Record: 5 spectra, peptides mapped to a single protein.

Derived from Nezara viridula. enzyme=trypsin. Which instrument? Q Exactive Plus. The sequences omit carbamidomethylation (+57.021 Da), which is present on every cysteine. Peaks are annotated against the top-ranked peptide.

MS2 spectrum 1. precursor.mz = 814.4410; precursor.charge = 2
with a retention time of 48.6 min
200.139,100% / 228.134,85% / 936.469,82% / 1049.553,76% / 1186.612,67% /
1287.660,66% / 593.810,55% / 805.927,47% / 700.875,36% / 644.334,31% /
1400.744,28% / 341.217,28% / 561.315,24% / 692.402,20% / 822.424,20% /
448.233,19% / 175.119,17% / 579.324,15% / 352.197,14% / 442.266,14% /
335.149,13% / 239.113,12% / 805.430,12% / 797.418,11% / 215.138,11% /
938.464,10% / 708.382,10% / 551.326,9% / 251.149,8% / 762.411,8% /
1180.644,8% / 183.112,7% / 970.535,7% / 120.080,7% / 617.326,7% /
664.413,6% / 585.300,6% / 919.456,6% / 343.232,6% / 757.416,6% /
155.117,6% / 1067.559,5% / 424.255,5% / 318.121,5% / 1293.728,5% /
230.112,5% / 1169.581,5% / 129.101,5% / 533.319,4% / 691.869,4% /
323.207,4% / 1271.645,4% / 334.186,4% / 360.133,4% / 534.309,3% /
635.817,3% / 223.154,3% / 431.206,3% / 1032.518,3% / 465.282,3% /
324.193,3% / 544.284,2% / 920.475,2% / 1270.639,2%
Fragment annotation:
y_1	175.119
y_2	335.149
y_3	448.233
y_4	561.315
y_5	708.382
y_6	822.424
y_7	936.469
y_8	1049.553
y_9	1186.612
y_9(2+)	593.810
y_10	1287.660
y_10(2+)	644.334
y_11	1400.744
y_11(2+)	700.875
y_12(2+)	757.416
b_2	228.134
b_3	341.217
b_4	442.266
b_5	579.324
b_6	692.402
b_9	1067.559
b_10	1180.644
b_11	1293.728
y_2-17	318.121
y_3-17	431.206
y_8-17	1032.518
y_9-17	1169.581
y_9-17(2+)	585.300
y_10-17	1270.639
y_10-17(2+)	635.817
y_11-18(2+)	691.869
b_3-18	323.207
b_3-17	324.193
b_4-18	424.255
a_2	200.139
a_5	551.326
a_6	664.413
p-18(2+)	805.430
p-17(2+)	805.927
LT internal	215.138
HL-28 internal	223.154
TH internal	239.113
HL internal	251.149
LTH-18 internal	334.186
LTH internal	352.197
ILTH internal	465.282
imm(F)	120.080
Top hit: NILTHLNNFLLCR [0.99]

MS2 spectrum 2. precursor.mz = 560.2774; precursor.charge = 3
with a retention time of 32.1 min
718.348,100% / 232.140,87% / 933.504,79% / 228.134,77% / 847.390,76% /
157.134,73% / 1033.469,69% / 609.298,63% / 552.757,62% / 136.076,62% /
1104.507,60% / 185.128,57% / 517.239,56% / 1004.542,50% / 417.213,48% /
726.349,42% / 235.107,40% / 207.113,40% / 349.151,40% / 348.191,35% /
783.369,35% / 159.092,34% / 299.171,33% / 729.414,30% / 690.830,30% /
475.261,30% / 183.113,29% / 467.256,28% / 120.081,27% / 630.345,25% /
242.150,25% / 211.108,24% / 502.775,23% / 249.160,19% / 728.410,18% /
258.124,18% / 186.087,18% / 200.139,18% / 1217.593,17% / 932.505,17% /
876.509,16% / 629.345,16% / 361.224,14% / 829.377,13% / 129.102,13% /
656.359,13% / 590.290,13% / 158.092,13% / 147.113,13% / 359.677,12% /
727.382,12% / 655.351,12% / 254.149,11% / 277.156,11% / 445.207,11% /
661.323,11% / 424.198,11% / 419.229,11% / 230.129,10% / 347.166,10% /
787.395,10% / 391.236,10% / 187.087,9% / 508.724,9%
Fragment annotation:
y_2	232.140
y_3	347.166
y_4	475.261
y_5	590.290
y_6	661.323
y_7	718.348
y_7(2+)	359.677
y_8	847.390
y_8(2+)	424.198
y_9	1033.469
y_9(2+)	517.239
y_10	1104.507
y_10(2+)	552.757
y_11	1217.593
y_11(2+)	609.298
y_12(2+)	690.830
y_13(2+)	726.349
y_14(2+)	783.369
b_2	228.134
b_3	299.171
y_1-17	158.092
y_8-18	829.377
y_9-17(2+)	508.724
b_2-17	211.108
b_4-17	445.207
a_2	200.139
NA internal	186.087
AY-28 internal	207.113
AW-28 internal	230.129
AY internal	235.107
YL-28 internal	249.160
AW internal	258.124
YL internal	277.156
AYL internal	348.191
NAY internal	349.151
AYLA internal	419.229
imm(Y)	136.076
imm(W)	159.092
Top hit: INAYLAWEGADKDGR [0.99]
Likely co-fragmented peptide: IAGFVTHLMK [z=2] - y_1 147.113, b_2 185.128, b_3 242.150, y_3 391.236, y_5 629.345, y_6 728.410, y_8 932.505

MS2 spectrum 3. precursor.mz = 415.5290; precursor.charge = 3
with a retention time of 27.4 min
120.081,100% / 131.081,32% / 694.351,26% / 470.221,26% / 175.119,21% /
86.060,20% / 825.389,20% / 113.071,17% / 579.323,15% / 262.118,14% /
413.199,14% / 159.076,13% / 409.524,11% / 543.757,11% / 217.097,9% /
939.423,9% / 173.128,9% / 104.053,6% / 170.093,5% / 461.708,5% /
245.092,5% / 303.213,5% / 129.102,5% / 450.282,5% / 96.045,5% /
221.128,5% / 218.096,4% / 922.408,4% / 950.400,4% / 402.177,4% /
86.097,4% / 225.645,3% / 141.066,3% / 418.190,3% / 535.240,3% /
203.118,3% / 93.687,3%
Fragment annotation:
y_1	175.119
y_2	303.213
y_3	450.282
y_3(2+)	225.645
y_4	579.323
y_5	694.351
y_6	825.389
y_6(2+)	413.199
y_7(2+)	470.221
y_8(2+)	543.757
b_2	159.076
y_7-17	922.408
y_7-17(2+)	461.708
y_8-17(2+)	535.240
b_2-18	141.066
b_4-18	402.177
a_2	131.081
p-18(3+)	409.524
FN internal	262.118
imm(M)	104.053
imm(F)	120.081
Top hit: GTFNMDEFKR [0.99]

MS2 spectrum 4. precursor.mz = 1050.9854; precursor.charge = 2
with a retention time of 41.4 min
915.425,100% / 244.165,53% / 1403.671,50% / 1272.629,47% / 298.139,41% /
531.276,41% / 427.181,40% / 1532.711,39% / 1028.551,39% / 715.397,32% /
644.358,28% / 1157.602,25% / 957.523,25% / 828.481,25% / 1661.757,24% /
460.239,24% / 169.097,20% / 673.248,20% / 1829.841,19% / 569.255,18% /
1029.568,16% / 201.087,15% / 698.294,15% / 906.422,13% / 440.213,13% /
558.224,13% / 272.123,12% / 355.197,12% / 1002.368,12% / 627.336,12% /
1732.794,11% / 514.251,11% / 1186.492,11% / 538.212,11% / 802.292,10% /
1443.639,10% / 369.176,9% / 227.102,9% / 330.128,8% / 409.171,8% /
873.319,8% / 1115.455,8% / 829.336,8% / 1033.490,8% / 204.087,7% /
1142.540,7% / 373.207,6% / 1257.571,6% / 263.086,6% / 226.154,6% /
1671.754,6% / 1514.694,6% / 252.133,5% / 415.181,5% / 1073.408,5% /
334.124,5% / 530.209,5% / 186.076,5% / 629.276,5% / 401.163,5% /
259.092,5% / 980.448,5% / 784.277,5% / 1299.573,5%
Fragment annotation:
y_2	244.165
y_3	373.207
y_4	460.239
y_5	531.276
y_6	644.358
y_7	715.397
y_8	828.481
y_9	957.523
y_10	1028.551
y_11	1157.602
y_12	1272.629
y_13	1403.671
y_14	1532.711
y_15	1661.757
y_16	1732.794
y_17	1829.841
y_17(2+)	915.425
b_3	272.123
b_4	369.176
b_5	440.213
b_6	569.255
b_7	698.294
b_8	829.336
b_10	1073.408
y_2-18	226.154
y_3-18	355.197
y_5-17	514.251
y_6-17	627.336
y_14-18	1514.694
y_17-18(2+)	906.422
PA internal	169.097
AE internal	201.087
EP internal	227.102
EE internal	259.092
AEP internal	298.139
AEE internal	330.128
EPAE internal	427.181
PAEEM internal	558.224
PAEEMD internal	673.248
Top hit: AAEPAEEMDEAELALASEPK [0.99]

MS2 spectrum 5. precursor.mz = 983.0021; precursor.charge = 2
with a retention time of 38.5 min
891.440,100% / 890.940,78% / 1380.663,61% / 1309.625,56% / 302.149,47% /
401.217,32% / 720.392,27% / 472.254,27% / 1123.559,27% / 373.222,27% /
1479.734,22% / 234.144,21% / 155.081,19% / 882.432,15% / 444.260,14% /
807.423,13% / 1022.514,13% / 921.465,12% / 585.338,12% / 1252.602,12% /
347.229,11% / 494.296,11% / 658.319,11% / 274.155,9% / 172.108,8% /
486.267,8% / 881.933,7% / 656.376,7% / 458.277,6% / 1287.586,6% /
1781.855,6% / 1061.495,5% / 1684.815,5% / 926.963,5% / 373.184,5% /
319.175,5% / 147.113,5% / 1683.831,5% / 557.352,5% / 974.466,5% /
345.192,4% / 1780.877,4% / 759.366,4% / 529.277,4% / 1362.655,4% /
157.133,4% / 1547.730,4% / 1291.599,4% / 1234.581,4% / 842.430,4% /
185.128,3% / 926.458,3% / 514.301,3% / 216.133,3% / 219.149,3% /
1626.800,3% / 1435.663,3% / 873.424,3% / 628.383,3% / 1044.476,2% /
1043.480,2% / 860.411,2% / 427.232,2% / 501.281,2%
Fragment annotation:
y_1	147.113
y_2	234.144
y_3	347.229
y_4	494.296
y_6	720.392
y_7	807.423
y_8	921.465
y_9	1022.514
y_10	1123.559
y_11	1252.602
y_12	1309.625
y_13	1380.663
y_14	1479.734
y_15	1626.800
y_16	1683.831
y_17	1780.877
y_17(2+)	890.940
y_18(2+)	926.458
b_2	185.128
b_5	486.267
b_6	585.338
b_7	656.376
y_2-18	216.133
y_13-18	1362.655
y_17-18(2+)	881.933
y_17-17(2+)	882.432
a_2	157.133
a_5	458.277
a_7	628.383
PG internal	155.081
PGF internal	302.149
APGF internal	373.184
PGFV internal	401.217
PGFVA internal	472.254
PGFVAG internal	529.277
y_17(2+) iso1	891.440
y_18(2+) iso1	926.963
Top hit: LAPGFVAGETTNSPEFLSK [0.99]

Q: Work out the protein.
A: Elongation factor 1-gamma (NEZAVI_LOCUS11495, A0A9P0MRW8).

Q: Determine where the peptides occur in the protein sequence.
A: LAPGFVAGETTNSPEFLSK (27-45), NILTHLNNFLLCR (130-142), AAEPAEEMDEAELALASEPK (244-263), GTFNMDEFKR (274-283), INAYLAWEGADKDGR (400-414).

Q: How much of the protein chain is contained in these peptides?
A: The sequence coverage is 77 of 423 residues, equal to 18%.